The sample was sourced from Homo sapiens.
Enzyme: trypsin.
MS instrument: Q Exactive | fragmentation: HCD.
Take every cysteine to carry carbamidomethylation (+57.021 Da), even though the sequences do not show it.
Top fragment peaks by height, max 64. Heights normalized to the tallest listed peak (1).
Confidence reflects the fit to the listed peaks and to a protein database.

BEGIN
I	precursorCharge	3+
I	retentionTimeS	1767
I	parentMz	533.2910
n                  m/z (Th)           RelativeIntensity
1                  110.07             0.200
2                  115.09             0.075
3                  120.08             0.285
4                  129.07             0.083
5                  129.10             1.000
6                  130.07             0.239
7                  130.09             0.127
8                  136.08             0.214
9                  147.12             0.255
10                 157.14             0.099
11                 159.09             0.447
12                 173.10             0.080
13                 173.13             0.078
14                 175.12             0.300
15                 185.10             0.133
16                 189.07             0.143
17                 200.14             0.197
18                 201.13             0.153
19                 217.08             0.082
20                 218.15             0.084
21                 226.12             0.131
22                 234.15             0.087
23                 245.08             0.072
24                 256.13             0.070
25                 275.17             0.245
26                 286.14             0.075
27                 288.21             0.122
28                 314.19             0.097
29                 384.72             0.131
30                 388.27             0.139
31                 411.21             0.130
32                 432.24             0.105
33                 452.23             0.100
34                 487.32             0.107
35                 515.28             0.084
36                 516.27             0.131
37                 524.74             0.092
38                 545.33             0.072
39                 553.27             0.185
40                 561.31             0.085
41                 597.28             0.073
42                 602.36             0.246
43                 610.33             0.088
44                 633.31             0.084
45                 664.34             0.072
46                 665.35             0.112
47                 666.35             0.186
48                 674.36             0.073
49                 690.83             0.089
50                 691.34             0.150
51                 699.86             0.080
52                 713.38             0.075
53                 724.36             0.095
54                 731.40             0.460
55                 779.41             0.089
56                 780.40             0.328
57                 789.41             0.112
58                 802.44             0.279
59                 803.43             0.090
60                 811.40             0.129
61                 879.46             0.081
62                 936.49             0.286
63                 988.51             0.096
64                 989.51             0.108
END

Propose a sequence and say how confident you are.
  AKPQGQWAEN(deam)VLGAK [99%]

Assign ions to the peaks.
147.12 = y1, 218.15 = y2, 275.17 = y3, 388.27 = y4, 487.32 = y5, 602.36 = y6, 731.40 = y7, 802.44 = y8, 988.51 = y9, 699.86 = y13(2+), 200.14 = b2, 610.33 = b6, 129.10 = y1-H2O, 130.09 = y1-NH3, 201.13 = y2-NH3, 713.38 = y7-H2O, 691.34 = y13-NH3(2+), 597.28 = b11-NH3(2+), 159.09 = Imm-W, 989.51 = y9 13C

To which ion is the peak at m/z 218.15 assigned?
The signal at m/z 218.15 corresponds to y2, namely the last 2 residues (AK), charge 1+.